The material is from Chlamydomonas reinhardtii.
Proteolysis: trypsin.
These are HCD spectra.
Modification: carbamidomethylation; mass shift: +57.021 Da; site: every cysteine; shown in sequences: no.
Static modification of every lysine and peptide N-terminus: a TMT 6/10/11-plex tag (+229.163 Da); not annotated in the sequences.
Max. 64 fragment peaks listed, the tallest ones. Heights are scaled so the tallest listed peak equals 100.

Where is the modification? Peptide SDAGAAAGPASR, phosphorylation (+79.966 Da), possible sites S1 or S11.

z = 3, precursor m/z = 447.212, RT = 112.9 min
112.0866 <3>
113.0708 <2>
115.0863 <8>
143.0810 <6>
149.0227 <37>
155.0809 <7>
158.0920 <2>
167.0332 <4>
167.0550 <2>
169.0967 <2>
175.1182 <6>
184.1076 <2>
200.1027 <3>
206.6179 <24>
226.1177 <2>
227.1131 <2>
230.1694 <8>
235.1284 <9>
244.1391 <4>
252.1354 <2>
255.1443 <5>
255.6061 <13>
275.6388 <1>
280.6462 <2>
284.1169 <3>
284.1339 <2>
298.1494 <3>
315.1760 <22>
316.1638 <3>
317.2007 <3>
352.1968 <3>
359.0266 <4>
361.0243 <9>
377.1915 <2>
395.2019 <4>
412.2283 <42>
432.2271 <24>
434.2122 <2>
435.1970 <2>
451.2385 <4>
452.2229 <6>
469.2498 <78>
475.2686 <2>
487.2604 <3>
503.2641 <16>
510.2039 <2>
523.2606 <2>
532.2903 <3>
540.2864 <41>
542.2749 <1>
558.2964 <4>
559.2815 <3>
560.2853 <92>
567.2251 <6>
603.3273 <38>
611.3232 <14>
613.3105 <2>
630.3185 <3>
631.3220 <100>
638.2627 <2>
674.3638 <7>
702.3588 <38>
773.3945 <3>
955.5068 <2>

The site turns out to be S11: SDAGAAAGPAS[+79.9663]R. Take b4 at 560.2853, b5 at 631.3220 and b6 at 702.3588: this evidence fits S11 and not S1.

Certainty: high
Interpreted peaks: 112.0866: imm R-NH3, 115.0863: internal-AA-CO, 143.0810: internal-AA, 155.0809: internal-GP, 158.0920: y1-NH3, 169.0967: internal-PA, 175.1182: y1, 200.1027: internal-AGA, 206.6179: y4-H3PO4++, 226.1177: internal-AGP, 230.1694: whole tag, 235.1284: y5-H3PO4++, 244.1391: y2-H3PO4, 255.6061: y4++, 284.1169: y5++, 315.1760: y3-H3PO4, 317.2007: b1, 412.2283: y4-H3PO4, 432.2271: b2, 469.2498: y5-H3PO4, 475.2686: a3, 503.2641: b3, 510.2039: y4, 532.2903: a4, 540.2864: y6-H3PO4, 542.2749: b4-H2O, 560.2853: b4, 567.2251: y5, 603.3273: a5, 611.3232: y7-H3PO4, 613.3105: b5-H2O, 631.3220: b5, 638.2627: y6, 674.3638: a6, 702.3588: b6, 773.3945: b7